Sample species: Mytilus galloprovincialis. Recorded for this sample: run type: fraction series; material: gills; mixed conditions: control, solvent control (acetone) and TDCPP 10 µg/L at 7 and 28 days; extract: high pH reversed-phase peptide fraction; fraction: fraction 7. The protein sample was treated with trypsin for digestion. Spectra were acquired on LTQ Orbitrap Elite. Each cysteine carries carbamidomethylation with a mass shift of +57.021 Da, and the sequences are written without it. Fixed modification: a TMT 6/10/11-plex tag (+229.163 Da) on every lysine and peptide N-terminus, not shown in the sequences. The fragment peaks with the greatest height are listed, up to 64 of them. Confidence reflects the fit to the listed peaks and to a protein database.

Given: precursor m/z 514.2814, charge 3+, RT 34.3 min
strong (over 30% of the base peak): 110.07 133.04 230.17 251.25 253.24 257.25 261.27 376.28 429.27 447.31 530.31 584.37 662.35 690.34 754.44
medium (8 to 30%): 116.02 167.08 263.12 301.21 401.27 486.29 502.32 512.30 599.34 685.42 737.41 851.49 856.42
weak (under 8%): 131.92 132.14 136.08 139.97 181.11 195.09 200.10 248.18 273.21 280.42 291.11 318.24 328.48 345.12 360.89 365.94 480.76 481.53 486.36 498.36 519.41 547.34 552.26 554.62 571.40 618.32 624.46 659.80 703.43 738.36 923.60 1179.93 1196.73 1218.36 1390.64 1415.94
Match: AQTCPS(-18.01)THAK (confidence 0.90)
PTMs: dehydration on S6
Calculated monoisotopic mass: 1539.8233 Da
Measured neutral mass: 1539.822 Da
Fragment assignments: 376.28 -> y1 +K, 447.31 -> y2 +A, 584.37 -> y3 +H, 685.42 -> y4 +T, 754.44 -> y5 +S(-18.01), 851.49 -> y6 +P, 301.21 -> b1 +A, 429.27 -> b2 +Q, 530.31 -> b3 +T, 690.34 -> b4 +C, 856.42 -> b6 +PS(-18.01), 737.41 -> y5-NH3, 512.30 -> b3-H2O, 273.21 -> a1, 401.27 -> a2, 502.32 -> a3, 662.35 -> a4, 167.08 -> int PS(-18.01), 110.07 -> imm H, 133.04 -> imm C(cam), 230.17 -> intact tag